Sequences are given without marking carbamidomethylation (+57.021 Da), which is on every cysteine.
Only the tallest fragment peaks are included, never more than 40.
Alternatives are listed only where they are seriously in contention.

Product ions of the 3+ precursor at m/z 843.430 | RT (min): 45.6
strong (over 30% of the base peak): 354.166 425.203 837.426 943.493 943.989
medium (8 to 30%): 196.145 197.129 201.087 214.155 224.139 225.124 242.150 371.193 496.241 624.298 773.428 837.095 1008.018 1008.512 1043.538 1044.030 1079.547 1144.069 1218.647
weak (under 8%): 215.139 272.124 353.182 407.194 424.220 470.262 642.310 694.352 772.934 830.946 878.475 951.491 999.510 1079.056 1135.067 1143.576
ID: QLEAAEPEDAELTFGSGRPQ[Deamidated]LLR
Estimated probability: 60%
Other candidates: QLEAAEPEDAELTFGSGRPQLLR as its M+1 isotope, 30%
The 1 Da shift has two readings: isotope or deamidation.
Organism: Homo sapiens
Matched peaks (top candidate):
y17^2 943.989
b4-NH3 425.203
p-H2O^3 837.426
b3-NH3 354.166
y19^2 1044.030
b5-NH3 496.241
internal-EA 201.087
y18^2 1008.512
internal-LT-H2O 197.129
y21^2 1144.069
b2-NH3 225.124
y20^2 1079.547
a2 214.155
y14^2 773.428
b2-H2O 224.139
b3 371.193
b6-H2O 624.298
b2 242.150
internal-EAA 272.124
b4-H2O 424.220
b3-H2O 353.182
internal-LT 215.139
y18-H2O^2 999.510
b6 642.310
y21-H2O^2 1135.067
y15^2 830.946

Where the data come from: The sample originates from Homo sapiens. Proteolytic enzyme: trypsin. Ions fragmented via HCD.